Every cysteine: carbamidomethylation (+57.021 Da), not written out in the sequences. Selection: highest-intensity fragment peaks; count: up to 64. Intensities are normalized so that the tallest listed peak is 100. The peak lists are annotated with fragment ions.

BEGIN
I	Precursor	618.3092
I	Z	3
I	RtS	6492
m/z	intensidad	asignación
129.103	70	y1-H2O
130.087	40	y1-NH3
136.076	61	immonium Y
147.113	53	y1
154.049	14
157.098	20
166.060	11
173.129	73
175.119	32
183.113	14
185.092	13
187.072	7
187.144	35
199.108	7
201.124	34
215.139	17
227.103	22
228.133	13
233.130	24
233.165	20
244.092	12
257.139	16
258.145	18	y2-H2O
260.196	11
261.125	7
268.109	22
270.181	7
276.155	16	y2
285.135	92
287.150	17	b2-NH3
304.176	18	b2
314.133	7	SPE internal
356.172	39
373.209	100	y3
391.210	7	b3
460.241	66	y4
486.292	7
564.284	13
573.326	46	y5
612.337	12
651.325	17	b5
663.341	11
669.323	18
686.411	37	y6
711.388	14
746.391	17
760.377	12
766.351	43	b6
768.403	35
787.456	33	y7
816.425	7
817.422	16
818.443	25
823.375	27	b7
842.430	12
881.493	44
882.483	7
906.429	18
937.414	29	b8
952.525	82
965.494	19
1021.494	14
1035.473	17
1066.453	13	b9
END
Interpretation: FRSPYDGNETLLSPEK - high
Chemical formula: C82H125N21O28; Monoisotopic mass: 1851.9003 Da; Precursor mass error: +3.0 ppm; Share of listed intensity explained: 43%; Bond coverage: 13 of 15; Source protein: Queuine tRNA-ribosyltransferase catalytic subunit 1 (QTRT1, Q9BXR0); Position in protein: 127-142

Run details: The sample comes from Homo sapiens. The sample: material: cell line; strain: COV318. Digested with trypsin. The spectra were recorded with HCD fragmentation.